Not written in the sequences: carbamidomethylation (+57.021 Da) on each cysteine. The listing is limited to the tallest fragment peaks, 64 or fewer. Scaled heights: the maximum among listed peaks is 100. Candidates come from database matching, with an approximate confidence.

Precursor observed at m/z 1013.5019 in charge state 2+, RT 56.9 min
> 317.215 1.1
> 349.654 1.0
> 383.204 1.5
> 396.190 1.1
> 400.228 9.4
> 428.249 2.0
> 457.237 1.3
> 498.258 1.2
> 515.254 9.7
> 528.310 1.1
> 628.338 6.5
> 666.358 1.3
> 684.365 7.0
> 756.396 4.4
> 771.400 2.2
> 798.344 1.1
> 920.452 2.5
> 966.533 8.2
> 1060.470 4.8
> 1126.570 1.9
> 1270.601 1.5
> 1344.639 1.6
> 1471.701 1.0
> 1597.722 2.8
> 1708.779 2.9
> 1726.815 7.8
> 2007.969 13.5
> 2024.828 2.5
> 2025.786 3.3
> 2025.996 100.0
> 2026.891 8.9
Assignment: VSIQGAQSECPLQLDPQR
Posterior probability: 0.99
Elemental formula: C84H140N26O30S
Precursor error: -2.8 ppm
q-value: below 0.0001
Protein match: Vascular cell adhesion protein 1-like (LOC109070543, A0A9Q9W353)
Residues: 298-315
Observed mass: 2024.989 Da
Residues whose order the peaks leave open: V1-S2, G5-Q7, P11-L12, P16-R18
Annotated peaks:
mz,ion
383.204,y3-NH3
400.228,y3
428.249,b4
515.254,y4
628.338,y5
666.358,b7-H2O
684.365,b7
756.396,y6
771.400,b8
920.452,y16++
966.533,y8
1060.470,b10
1126.570,y9
1270.601,b12
1726.815,y15
2025.996,precursor

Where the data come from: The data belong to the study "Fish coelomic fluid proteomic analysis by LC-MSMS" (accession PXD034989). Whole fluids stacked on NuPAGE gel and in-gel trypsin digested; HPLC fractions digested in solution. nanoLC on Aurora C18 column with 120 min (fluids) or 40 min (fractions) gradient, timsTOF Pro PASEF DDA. Digested with trypsin. Tandem mass spectra were obtained on timsTOF Pro.